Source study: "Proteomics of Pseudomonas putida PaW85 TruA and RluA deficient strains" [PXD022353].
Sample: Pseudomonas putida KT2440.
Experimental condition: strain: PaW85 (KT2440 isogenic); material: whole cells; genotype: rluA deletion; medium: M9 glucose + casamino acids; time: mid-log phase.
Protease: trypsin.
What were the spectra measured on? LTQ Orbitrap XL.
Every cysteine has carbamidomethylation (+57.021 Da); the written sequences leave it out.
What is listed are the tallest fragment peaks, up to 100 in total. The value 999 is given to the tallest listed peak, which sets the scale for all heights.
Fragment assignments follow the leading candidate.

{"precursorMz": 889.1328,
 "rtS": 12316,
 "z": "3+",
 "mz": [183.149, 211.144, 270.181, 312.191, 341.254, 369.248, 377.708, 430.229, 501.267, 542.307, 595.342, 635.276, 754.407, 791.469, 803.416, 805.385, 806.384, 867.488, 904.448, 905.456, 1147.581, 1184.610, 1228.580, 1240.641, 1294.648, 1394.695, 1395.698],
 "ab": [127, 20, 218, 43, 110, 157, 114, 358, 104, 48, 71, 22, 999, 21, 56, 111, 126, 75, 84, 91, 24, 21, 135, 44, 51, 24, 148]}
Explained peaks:
430.229,y4
501.267,y5
754.407,y8
377.708,y8^2
867.488,y9
1184.610,y12
270.181,b3
369.248,b4
595.342,b6
791.469,b8
1240.641,b12
1294.648,y13-H2O
341.254,a4
183.149,int. IP-CO
211.144,int. IP
Peptide: LGVVPEPVYGTQLQDMAIPGVAPEGK - 85%
Molecular formula: C120H193N29O37S | Calculated mass: 2664.3833 Da | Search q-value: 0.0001 | Organism: Pseudomonas putida | Observed mass: 2664.377 Da | Residues whose order the peaks leave open: L1-V3, P5-E6, P7-V8, Y9-Q12, L13-Q14, D15-A17, P19-V21, P23-K26